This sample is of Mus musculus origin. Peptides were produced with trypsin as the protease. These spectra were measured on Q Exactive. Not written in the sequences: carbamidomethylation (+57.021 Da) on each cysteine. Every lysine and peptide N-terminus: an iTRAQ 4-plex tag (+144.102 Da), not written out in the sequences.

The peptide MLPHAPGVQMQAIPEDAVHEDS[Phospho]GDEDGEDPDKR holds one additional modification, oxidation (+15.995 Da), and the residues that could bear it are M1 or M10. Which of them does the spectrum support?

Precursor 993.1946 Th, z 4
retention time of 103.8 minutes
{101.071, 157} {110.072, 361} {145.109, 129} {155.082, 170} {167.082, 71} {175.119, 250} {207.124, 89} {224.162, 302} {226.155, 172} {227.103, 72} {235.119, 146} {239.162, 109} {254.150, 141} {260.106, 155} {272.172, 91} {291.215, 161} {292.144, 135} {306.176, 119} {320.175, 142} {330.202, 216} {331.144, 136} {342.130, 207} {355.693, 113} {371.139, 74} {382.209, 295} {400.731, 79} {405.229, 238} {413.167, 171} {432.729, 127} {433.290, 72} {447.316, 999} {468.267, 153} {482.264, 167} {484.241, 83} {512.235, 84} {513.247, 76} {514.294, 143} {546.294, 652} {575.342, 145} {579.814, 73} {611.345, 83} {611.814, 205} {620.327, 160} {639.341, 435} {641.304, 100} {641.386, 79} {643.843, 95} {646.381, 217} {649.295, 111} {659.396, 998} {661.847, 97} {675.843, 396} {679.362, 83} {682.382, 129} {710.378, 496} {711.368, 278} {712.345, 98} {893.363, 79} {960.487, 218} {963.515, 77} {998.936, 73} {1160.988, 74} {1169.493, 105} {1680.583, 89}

Compatible with b9++ at 546.294, b4 at 639.341 and b5 at 710.378: M1. Not compatible: M10. The answer is M1, corresponding to M[Oxidation]LPHAPGVQMQAIPEDAVHEDS[Phospho]GDEDGEDPDKR.

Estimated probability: 99%
Fragment annotation: 101.071 (Q immonium); 110.072 (H immonium); 145.109 (tag ion); 155.082 (internal-PG); 175.119 (y1); 207.124 (internal-PH-CO); 224.162 (y2++); 227.103 (internal-PE); 235.119 (internal-PH); 254.150 (internal-PGV); 260.106 (internal-QM); 292.144 (b1); 320.175 (b4++); 330.202 (y4++); 331.144 (internal-MQA); 342.130 (internal-PED); 355.693 (b5++); 382.209 (internal-PGVQ); 405.229 (b2); 413.167 (internal-PEDA); 432.729 (b7++); 447.316 (y2); 482.264 (b8++); 512.235 (internal-PEDAV); 513.247 (internal-PGVQM); 546.294 (b9++); 575.342 (b4-CH4SO); 611.345 (a4); 611.814 (b10++); 639.341 (b4); 641.304 (internal-PGVQMQ); 641.386 (y4-H2O); 646.381 (b5-CH4SO); 649.295 (internal-PEDAVH); 659.396 (y4); 675.843 (b11++); 682.382 (a5); 710.378 (b5); 711.368 (b12++); 960.487 (y7); 963.515 (b8); 998.936 (y17-H3PO4++); 1169.493 (y20-H3PO4++)